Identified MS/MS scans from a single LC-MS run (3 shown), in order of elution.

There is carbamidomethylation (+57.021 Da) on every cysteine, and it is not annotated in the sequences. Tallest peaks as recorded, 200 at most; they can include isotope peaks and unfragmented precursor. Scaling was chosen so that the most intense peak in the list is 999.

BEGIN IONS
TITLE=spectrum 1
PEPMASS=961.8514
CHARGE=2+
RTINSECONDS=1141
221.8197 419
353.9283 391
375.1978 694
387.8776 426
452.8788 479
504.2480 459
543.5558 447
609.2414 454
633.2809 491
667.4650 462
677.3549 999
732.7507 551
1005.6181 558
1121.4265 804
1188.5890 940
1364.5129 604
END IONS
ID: AGEDDANEDDEEEEGGNK
Match confidence: high, 90%
Elemental formula: C72H107N21O41
Theoretical neutral mass: 1921.6933 Da
Bonds covered: 5 of 17
Species: Saccharomyces cerevisiae
Peak annotations: 375.1978 [y4], 504.2480 [y5], 633.2809 [y6], 1121.4265 [y10], 1364.5129 [y12]

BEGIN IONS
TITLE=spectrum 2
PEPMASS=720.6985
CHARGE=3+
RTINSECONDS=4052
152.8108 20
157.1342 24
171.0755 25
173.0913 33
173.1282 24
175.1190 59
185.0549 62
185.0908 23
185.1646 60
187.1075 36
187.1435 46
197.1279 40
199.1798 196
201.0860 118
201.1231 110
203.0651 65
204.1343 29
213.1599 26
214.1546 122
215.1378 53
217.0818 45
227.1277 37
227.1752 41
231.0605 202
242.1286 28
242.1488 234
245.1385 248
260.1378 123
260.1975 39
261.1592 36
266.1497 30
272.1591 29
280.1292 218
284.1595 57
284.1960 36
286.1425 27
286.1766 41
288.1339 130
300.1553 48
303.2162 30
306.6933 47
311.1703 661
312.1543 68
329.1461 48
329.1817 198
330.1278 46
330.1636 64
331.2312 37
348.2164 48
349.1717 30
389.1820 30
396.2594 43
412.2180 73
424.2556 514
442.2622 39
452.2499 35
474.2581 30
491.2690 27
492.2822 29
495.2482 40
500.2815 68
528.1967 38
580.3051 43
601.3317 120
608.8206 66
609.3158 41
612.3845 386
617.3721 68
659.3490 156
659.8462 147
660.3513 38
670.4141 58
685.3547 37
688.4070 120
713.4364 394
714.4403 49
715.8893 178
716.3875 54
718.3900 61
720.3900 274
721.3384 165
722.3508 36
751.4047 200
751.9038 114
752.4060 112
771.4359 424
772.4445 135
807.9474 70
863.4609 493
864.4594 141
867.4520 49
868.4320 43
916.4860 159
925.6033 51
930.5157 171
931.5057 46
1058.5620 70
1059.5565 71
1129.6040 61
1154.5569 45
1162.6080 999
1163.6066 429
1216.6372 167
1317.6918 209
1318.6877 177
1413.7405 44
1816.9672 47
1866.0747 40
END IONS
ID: DDVDTLALTSAQNQANSLRK
Match confidence: very high, 99%
Elemental formula: C88H150N28O35
Theoretical neutral mass: 2159.0818 Da
Bonds covered: 13 of 19
Species: Saccharomyces cerevisiae
Peak annotations: 303.2162 [y2], 617.3721 [y5], 688.4070 [y6], 930.5157 [y8], 1058.5620 [y9], 1129.6040 [y10], 1216.6372 [y11], 608.8206 [y11(2+)], 1317.6918 [y12], 659.3490 [y12(2+)], 715.8893 [y13(2+)], 751.4047 [y14(2+)], 807.9474 [y15(2+)], 231.0605 [b2], 330.1278 [b3], 1413.7405 [y13-17], 528.1967 [b5-18], 203.0651 [a2], 659.8462 [y12(2+) isotope], 660.3513 [y12(2+) 2nd isotope], 716.3875 [y13(2+) isotope], 751.9038 [y14(2+) isotope], 752.4060 [y14(2+) 2nd isotope], 1059.5565 [y9 isotope], 1318.6877 [y12 isotope]

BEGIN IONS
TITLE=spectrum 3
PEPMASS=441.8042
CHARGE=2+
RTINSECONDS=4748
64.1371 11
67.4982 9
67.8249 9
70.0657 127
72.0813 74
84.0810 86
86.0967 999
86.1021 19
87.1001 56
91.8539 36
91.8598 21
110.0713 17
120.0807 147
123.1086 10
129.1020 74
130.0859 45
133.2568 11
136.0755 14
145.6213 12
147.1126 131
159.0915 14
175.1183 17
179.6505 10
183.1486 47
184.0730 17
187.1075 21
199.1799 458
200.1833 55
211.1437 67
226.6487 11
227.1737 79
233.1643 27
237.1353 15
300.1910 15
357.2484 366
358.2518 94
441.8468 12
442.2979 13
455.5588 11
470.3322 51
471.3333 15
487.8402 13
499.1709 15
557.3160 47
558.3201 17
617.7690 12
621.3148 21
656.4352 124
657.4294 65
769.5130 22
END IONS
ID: LLSVIPLK
Match confidence: very high, 98%
Elemental formula: C43H79N9O10
Theoretical neutral mass: 881.5950 Da
Bonds covered: 5 of 7
Species: Saccharomyces cerevisiae
Peak annotations: 147.1126 [y1], 357.2484 [y3], 470.3322 [y4], 656.4352 [y6], 769.5130 [y7], 227.1737 [b2], 129.1020 [y1-18], 130.0859 [y1-17], 199.1799 [a2], 183.1486 [internal-IP-28], 187.1075 [internal-SV], 211.1437 [internal-IP], 300.1910 [internal-LSV], 70.0657 [immonium P], 72.0813 [immonium V], 84.0810 [immonium K-17], 86.0967 [immonium L/I], 87.1001 [immonium L/I isotope], 200.1833 [a2 isotope], 358.2518 [y3 isotope], 471.3333 [y4 isotope]

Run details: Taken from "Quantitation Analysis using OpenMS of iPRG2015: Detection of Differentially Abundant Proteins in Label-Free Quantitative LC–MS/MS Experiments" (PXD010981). Biological source: Saccharomyces cerevisiae. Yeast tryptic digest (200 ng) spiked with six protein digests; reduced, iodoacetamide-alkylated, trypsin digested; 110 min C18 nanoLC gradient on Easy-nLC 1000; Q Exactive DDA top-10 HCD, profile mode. Conditions of this sample: strain: S288c (ATCC 204508); material: tryptic digest of whole cells with spiked-in protein digests; spike-in mixture: sample 1. Protease used: trypsin. The measurements used Q Exactive as the mass spectrometer and HCD for fragmentation.